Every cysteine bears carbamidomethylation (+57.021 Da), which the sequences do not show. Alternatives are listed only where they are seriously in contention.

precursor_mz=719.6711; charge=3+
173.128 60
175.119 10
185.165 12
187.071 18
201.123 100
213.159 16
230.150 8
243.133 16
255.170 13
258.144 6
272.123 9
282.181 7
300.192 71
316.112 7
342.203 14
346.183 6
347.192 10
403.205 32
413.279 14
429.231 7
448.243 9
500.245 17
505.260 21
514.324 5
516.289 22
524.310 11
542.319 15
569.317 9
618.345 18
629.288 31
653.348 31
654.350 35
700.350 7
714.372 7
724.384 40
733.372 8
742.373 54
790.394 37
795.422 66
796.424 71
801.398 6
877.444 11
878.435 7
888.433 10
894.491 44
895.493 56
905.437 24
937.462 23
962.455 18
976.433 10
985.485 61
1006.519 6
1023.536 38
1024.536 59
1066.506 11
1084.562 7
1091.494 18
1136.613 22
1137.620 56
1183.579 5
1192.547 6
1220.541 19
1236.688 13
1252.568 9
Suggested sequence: RDIDELYGEEFGDLGTAEK 0.99
Precursor error: +0.2 ppm
Bonds covered: 13 of 18
Neutral mass: 2155.991 Da
Order taken from the database: R1-D4, A17-K19
Fragment ions: 742.373 = b6; 790.394 = y8; 629.288 = b5; 905.437 = b7; 937.462 = y9; 505.260 = y5; 1220.541 = b10; 618.345 = y6; 1091.494 = b9; 962.455 = b8; 500.245 = b4; 1066.506 = y10; 877.444 = a7; 347.192 = y3; 1252.568 = y12; 448.243 = y4; 733.372 = y7; 714.372 = a6; 316.112 = internal GEE; 1192.547 = a10; 258.144 = y2-18
Further peaks fit a co-eluting peptide: SLVLEVAAHLGGNR, 2+, precursor 718.40. Ions: 175.119 = y1; 201.123 = b2; 300.192 = b3; 346.183 = y3; 403.205 = y4; 413.279 = b4; 516.289 = y5; 542.319 = b5; 653.348 = y6; 724.384 = y7; 795.422 = y8; 894.491 = y9; 1023.536 = y10; 1136.613 = y11

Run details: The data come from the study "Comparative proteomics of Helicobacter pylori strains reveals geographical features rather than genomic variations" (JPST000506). The digestion used trypsin.